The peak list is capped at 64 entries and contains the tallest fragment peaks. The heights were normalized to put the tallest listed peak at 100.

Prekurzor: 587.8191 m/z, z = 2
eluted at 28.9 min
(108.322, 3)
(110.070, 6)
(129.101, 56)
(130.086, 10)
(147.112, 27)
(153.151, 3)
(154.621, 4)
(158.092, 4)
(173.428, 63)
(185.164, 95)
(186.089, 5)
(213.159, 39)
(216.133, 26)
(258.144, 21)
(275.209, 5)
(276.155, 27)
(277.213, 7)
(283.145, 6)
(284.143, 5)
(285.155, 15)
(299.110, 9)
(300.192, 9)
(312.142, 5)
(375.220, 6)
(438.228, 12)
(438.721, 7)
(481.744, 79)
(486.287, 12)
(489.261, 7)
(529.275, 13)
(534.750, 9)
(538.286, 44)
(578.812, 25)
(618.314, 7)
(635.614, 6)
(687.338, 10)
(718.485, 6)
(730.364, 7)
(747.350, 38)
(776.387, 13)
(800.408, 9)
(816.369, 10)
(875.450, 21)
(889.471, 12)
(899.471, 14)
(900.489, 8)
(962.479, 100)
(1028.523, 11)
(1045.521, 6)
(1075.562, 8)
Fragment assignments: y1 = 147.112, y2 = 276.155, y3 = 375.220, y4 = 489.261, y5 = 618.314, y6 = 747.350, y7 = 875.450, y7 2+ = 438.228, y8 = 962.479, y8 2+ = 481.744, y9 = 1075.562, y9 2+ = 538.286, b2 = 213.159, b3 = 300.192, b7 = 800.408, b8 = 899.471, b9 = 1028.523, y1-H2O = 129.101, y1-NH3 = 130.086, y2-H2O = 258.144, y9-H2O 2+ = 529.275, a2 = 185.164, precursor-H2O 2+ = 578.812, SK internal = 216.133
Top candidate: VLSKEENVEK (99%)
Mods: none | Formula: C50H87N13O19 | Calculated mass: 1173.6241 Da | Error: -0.4 ppm | Explained intensity: 74% | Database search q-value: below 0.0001 | Measured neutral mass: 1173.624 Da | Residues the ladder does not order: none

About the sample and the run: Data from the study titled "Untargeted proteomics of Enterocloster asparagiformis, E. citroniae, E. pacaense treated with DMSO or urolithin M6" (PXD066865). Recorded for this sample: material: cell lysate; treatment: vehicle (DMSO); time: 4 h. The proteins were cleaved with trypsin. Spectrometer: Orbitrap Fusion.